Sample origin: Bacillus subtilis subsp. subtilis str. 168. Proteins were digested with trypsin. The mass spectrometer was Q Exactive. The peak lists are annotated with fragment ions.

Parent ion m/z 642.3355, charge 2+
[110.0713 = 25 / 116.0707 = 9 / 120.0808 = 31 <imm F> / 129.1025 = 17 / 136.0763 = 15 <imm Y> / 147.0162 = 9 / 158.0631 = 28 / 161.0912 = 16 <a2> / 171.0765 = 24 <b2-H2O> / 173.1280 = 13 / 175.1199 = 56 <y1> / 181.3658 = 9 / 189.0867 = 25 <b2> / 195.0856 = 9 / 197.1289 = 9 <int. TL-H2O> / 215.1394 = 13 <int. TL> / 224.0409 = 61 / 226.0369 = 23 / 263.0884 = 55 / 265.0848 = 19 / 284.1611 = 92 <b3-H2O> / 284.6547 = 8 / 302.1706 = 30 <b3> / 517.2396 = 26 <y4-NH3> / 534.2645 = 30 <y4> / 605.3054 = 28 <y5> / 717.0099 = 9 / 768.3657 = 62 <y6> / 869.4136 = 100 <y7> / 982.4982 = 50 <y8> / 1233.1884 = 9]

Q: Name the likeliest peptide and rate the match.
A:
* STLLTYAPFDR (99%)

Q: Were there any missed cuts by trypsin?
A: No missed sites.

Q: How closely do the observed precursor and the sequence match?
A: Calculated m/z: 642.3352; error: +0.5 ppm.

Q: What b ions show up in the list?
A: b2 and b3.

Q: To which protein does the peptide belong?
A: HTH-type transcriptional regulator IolR (iolR, P46337), residues 213 to 223.